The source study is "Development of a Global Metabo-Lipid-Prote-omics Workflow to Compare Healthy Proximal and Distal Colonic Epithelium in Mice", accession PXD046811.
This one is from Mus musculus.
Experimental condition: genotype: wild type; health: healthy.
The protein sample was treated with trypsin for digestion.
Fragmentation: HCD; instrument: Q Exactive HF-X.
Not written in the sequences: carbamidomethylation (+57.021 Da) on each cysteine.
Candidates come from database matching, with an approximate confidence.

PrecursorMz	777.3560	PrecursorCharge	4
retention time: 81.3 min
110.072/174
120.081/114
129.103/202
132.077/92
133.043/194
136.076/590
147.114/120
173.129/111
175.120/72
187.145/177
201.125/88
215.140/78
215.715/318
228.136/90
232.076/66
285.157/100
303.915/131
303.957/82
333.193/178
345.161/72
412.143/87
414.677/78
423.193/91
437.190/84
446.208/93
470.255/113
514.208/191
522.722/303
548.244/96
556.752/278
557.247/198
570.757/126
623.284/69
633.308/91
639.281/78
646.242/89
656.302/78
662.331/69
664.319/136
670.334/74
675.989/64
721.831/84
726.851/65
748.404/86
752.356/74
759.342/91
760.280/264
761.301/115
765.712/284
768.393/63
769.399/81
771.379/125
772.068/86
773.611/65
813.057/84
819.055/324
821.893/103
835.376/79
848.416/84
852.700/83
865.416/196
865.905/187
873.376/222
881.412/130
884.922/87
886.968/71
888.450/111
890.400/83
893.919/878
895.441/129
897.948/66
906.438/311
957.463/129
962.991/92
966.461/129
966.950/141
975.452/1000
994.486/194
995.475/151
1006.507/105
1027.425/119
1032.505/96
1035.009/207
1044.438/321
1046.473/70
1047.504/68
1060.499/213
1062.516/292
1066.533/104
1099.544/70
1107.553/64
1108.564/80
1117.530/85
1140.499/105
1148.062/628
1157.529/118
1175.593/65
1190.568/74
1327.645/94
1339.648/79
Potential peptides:
* NCHYANLNGLYGSTVDHQGVSWYHWK (confidence 0.99)
Modifications: only the fixed ones
Mass error: +0.3 ppm
Explained intensity: 54%
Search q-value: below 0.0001
Measured neutral mass: 3105.395 Da
Stretches of unproven order: N1-H3, Y4-A5, G19-V20, S21-W22
Fragment ions: H immonium (110.072) | y1-H2O (129.103) | C(cam) immonium (133.043) | Y immonium (136.076) | y1 (147.114) | internal TV-CO (173.129) | internal TV (201.125) | internal NL (228.136) | internal LNG (285.157) | y2 (333.193) | b3 (412.143) | b7^2+ (437.190) | y3 (470.255) | b9-NH3^2+ (514.208) | b9^2+ (522.722) | b10-NH3^2+ (570.757) | y4 (633.308) | b5 (646.242) | y10^2+ (664.319) | y11^2+ (721.831) | b6 (760.280) | y12^2+ (771.379) | y13^2+ (821.893) | y14^2+ (865.416) | b7 (873.376) | y15-H2O^2+ (884.922) | b16^2+ (890.400) | y15^2+ (893.919) | y6 (906.438) | y16-H2O^2+ (966.461) | y16-NH3^2+ (966.950) | y16^2+ (975.452) | b9-NH3 (1027.425) | b9 (1044.438) | y18^2+ (1060.499) | y8 (1062.516) | y19^2+ (1117.530) | b10-NH3 (1140.499) | b10 (1157.529) | y9 (1190.568) | y10 (1327.645) | y23-NH3^2+ (1339.648)